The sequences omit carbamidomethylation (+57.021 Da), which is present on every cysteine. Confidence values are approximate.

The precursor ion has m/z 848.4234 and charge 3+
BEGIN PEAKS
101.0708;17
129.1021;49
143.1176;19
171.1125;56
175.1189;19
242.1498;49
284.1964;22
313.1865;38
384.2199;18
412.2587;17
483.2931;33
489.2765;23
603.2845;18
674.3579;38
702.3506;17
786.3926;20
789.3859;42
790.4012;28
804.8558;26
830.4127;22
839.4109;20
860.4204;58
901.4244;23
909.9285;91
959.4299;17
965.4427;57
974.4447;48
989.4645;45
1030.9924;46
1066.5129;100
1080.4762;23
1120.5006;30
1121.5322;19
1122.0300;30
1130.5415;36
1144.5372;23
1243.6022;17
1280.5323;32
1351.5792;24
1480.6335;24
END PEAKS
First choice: VALQAIEPIKEACMEADNASLNR
ID confidence: 99%
Chemical formula: C106H179N31O37S2 | Calculated mass: 2542.2520 Da | Precursor error: -1.4 ppm | Explained intensity: 80% | Bond coverage: 17 of 22 | Measured neutral mass: 2542.248 Da | Order taken from the database: V1-A2, P8-I9, N18-A19, S20-N22
Fragment assignments:
y_1	175.1189
y_4	489.2765
y_6	674.3579
y_7	789.3859
y_8	860.4204
y_9	989.4645
y_10	1120.5006
y_11	1280.5323
y_12	1351.5792
y_13	1480.6335
y_14++	804.8558
y_16++	909.9285
y_17++	974.4447
y_18++	1030.9924
y_19++	1066.5129
y_20++	1130.5415
b_2	171.1125
b_3	284.1964
b_4	412.2587
b_5	483.2931
y_16-NH3++	901.4244
y_17-H2O++	965.4427
y_20-H2O++	1121.5322
y_20-NH3++	1122.0300
a_2	143.1176
int. LQ	242.1498
int. ALQ	313.1865
immonium Q	101.0708

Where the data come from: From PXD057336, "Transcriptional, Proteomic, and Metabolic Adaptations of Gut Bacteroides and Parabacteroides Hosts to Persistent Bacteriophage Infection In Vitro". The proteins were cleaved with trypsin. Spectra were acquired by HCD fragmentation; the instrument was Orbitrap Exploris 480.